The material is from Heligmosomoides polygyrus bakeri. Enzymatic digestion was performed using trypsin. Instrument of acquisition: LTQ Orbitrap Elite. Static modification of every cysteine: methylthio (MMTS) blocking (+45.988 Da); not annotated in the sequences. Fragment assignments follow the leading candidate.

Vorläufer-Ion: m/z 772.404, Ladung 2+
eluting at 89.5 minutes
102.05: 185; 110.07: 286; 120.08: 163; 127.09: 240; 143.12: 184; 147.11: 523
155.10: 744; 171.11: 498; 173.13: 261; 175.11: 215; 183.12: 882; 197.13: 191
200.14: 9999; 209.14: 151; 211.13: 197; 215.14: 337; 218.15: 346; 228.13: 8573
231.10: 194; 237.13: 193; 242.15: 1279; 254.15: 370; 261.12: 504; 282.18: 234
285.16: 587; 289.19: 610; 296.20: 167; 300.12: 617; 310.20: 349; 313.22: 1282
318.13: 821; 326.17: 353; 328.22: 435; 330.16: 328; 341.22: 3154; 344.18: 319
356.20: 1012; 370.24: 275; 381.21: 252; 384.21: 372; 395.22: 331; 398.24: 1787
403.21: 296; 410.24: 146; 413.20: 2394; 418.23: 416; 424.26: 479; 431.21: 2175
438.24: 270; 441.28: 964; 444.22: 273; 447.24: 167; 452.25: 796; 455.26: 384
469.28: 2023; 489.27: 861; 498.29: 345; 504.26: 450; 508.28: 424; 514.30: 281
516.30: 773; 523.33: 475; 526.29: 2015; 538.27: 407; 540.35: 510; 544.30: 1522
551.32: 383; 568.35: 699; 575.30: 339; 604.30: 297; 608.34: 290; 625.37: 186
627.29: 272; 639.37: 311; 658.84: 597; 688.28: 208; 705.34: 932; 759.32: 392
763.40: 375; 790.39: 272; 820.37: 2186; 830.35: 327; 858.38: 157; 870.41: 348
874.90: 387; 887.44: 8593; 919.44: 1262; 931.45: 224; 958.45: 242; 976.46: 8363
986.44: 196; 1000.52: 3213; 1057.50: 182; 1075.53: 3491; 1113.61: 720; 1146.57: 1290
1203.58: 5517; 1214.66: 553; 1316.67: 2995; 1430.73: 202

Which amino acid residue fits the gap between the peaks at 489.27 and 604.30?
The gap is 115.03, which matches aspartate (D), residue mass 115.03.

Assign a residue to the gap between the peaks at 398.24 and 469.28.
Measured gap 71.04 versus residue mass 71.04: a match to alanine (A).

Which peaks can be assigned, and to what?
- 102.05: immonium E
- 143.12: LG-CO internal
- 147.11: y1
- 171.11: LG internal
- 200.14: a2
- 218.15: y2
- 228.13: b2
- 242.15: LGA internal
- 285.16: GAVG internal
- 289.19: y3
- 341.22: b3
- 370.24: a4
- 381.21: b4-NH3
- 398.24: b4
- 418.23: y4
- 452.25: b5-NH3
- 469.28: b5
- 489.27: y5
- 538.27: y11^2
- 540.35: a6
- 551.32: b6-NH3
- 568.35: b6
- 604.30: y6
- 608.34: b7-NH3
- 625.37: b7
- 658.84: y14^2
- 705.34: y7
- 763.40: precursor-H2O^2
- 820.37: y8
- 919.44: y9
- 958.45: y10-H2O
- 976.46: y10
- 1075.53: y11
- 1146.57: y12
- 1203.58: y13
- 1316.67: y14

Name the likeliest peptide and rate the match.
NILGAVGVDTDAEAAK
Est. probability: 0.99

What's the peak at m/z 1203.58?
The annotation at m/z 1203.58 is y13, which stands for the last 13 residues (GAVGVDTDAEAAK), charge 1+.

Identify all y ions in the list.
y1, y2, y3, y4, y5, y6, y7, y8, y9, y10, y11, y12, y13 and y14.

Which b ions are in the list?
b2, b3, b4, b5, b6 and b7.

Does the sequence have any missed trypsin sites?
No, none.